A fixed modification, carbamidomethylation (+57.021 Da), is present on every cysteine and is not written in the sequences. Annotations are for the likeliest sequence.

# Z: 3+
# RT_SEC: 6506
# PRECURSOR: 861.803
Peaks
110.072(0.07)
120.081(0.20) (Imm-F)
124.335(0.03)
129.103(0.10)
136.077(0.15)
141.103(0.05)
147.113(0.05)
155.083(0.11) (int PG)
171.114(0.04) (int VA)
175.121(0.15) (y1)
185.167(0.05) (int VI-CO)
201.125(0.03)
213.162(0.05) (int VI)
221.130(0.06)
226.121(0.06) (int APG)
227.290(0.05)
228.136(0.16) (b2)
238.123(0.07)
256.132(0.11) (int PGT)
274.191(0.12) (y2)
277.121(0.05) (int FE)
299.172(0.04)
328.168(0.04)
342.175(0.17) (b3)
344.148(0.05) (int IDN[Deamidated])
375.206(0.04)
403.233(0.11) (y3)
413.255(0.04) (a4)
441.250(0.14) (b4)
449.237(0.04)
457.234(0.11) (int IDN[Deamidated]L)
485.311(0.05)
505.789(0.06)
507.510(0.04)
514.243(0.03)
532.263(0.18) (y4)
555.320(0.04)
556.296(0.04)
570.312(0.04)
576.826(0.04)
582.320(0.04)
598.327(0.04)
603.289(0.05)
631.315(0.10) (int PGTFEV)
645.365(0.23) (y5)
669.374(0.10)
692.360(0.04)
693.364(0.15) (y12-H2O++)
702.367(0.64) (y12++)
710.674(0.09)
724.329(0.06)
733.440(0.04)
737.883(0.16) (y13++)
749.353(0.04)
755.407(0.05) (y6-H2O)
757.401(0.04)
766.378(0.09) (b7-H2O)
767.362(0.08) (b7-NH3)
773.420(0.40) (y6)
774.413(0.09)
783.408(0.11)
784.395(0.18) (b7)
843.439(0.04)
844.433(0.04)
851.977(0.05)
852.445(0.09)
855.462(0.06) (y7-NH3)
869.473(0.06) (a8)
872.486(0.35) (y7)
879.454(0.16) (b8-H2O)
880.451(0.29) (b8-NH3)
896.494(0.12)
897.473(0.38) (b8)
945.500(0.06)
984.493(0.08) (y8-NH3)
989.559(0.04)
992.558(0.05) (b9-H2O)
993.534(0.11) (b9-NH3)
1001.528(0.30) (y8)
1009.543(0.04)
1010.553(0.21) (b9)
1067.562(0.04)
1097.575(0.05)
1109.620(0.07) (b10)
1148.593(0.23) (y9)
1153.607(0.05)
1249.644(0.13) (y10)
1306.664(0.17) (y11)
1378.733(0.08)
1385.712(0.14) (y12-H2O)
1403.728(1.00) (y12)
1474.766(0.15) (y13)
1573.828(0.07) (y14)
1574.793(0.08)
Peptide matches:
  INNVIDN[Deamidated]LIVAPGTFEVQIEEVR 80%
  another sequence or form 20%
Precursor neutral mass: 2582.387 Da

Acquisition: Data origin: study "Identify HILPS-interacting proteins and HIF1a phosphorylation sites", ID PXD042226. Sample species: Homo sapiens. Sample conditions: material: RNA pull-down eluate; treatment: bait: biotinylated sense HILPS RNA. The enzyme used for digestion was trypsin. MS/MS on Q Exactive, fragmentation by HCD.